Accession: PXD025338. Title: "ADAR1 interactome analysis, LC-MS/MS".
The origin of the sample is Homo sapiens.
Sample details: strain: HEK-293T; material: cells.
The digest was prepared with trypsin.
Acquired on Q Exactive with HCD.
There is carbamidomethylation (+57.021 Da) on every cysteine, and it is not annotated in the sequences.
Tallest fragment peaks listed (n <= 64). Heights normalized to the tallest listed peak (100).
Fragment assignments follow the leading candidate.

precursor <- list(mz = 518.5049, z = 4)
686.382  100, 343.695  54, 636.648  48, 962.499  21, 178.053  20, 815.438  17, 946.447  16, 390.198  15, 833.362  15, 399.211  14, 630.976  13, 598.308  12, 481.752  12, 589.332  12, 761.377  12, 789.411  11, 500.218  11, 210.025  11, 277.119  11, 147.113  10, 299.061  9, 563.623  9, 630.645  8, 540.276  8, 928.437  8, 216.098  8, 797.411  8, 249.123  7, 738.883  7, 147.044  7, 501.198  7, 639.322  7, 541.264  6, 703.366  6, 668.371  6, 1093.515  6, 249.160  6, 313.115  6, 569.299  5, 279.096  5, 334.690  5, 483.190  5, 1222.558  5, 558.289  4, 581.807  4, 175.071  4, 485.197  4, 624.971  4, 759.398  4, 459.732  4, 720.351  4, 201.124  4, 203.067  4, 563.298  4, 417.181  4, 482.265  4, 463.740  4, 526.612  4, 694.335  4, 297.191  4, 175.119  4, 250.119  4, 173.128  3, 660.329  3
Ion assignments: 147.113 -> y1, 390.198 -> y4, 589.332 -> y6, 686.382 -> y7, 343.695 -> y7++, 962.499 -> y9, 481.752 -> y9++, 581.807 -> y11++, 639.322 -> y12++, 703.366 -> y13++, 738.883 -> y14++, 789.411 -> y15++, 526.612 -> y15+++, 569.299 -> y16+++, 598.308 -> y17+++, 636.648 -> y18+++, 279.096 -> b2, 668.371 -> y7-H2O, 334.690 -> y7-H2O++, 797.411 -> y8-H2O, 399.211 -> y8-H2O++, 173.128 -> internal SI-CO, 175.071 -> internal N[Deamidated]S-CO, 201.124 -> internal SI, 203.067 -> internal N[Deamidated]S, 216.098 -> internal SQ, 249.123 -> internal FE-CO, 277.119 -> internal FE, 297.191 -> internal PAK, 540.276 -> internal PAKGGE
Peptide call: YN[Deamidated]SQTAKDSIFEPAKGGEK - firm
PTMs: deamidation on N2; Molecular formula: C90H139N23O33; Backbone bonds with an ion: 13 of 18; Source protein: Double-stranded RNA-specific adenosine deaminase (ADAR, P55265); Position in protein: 930-948; Taxon: Homo sapiens; Residues the ladder does not order: S9-I10, F11-E12, A14-K15, G16-E18